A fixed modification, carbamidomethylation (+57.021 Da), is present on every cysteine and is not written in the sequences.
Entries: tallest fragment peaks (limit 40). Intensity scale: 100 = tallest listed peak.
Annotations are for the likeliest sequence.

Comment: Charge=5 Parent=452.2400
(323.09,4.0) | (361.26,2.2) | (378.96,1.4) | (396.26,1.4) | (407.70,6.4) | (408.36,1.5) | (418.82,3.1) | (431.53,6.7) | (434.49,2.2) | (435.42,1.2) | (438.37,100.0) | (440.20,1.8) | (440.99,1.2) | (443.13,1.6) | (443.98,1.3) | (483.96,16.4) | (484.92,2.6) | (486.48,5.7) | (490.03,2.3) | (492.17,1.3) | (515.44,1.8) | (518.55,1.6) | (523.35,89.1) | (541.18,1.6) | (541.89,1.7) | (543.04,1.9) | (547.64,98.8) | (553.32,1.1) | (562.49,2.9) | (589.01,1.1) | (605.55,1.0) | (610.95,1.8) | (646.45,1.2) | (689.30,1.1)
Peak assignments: {"483.96": "y8^2+ or y12-H2O^3+"}
Top candidate: APFFRGDQEKDPLLQDKPR
How sure: very likely, 90%
PTMs: none | Formula: C101H157N29O30 | Calculated mass: 2256.1651 Da | Mass error: -0.7 ppm | Bond coverage: 0 of 18 | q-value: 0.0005 | Source protein: Transmembrane glycoprotein NMB (Gpnmb, Q99P91) | Measured neutral mass: 2256.164 Da

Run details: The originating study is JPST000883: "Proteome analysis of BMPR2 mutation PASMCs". The sample comes from Mus musculus. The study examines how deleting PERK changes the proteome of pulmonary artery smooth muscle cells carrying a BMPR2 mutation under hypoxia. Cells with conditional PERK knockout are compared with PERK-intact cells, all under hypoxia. Sample conditions: material: pulmonary artery smooth muscle cells; genotype: BMPR2 mutant, PERK conditional knockout; treatment: hypoxia. Proteolysis was carried out with trypsin. The instrument used was Orbitrap Fusion ETD. Fragment tolerance: 0.5 m/z.